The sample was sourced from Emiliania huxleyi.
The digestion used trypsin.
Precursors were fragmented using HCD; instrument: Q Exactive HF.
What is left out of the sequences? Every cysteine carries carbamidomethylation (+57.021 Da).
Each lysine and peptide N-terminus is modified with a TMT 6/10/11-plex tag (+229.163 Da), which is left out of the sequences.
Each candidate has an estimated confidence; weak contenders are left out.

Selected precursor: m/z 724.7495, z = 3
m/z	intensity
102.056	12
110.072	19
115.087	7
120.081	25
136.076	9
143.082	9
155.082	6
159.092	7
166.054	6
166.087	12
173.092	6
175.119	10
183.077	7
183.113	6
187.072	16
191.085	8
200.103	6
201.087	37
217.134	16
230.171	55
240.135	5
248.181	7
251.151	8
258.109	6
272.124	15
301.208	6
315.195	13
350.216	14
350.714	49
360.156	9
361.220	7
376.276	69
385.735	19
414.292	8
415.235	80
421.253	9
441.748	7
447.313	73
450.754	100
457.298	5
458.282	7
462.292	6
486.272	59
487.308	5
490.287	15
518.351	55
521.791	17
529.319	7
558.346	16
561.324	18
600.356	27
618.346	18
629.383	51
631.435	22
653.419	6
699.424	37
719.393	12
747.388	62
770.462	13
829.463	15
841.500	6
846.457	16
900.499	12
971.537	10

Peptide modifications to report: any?
Modifications to report: none.

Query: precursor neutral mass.
2171.227 Da, calculated as (m/z − 1.00728) × 3.

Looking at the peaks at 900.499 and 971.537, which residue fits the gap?
They sit 71.038 apart, and that matches alanine (A) (residue mass 71.037).

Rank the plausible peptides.
VSAAAAEAAAEAGELLAAK - 99%

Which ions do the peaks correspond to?
immonium E = 102.06, intact tag = 230.17, internal-EAG = 258.11, internal-AAE = 272.12, y1+ = 376.28, y2+ = 447.31, b3+ = 487.31, y3+ = 518.35, b4+ = 558.35, b5+ = 629.38, y4+ = 631.44, b7+ = 829.46, b8+ = 900.50, b9+ = 971.54

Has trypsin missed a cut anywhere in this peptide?
It has none.

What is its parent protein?
MoaB/Mog domain-containing protein (EHUX00137_LOCUS23558, A0A7S3SNL0), residues 307 to 325; number of other genes with the same peptide: 3.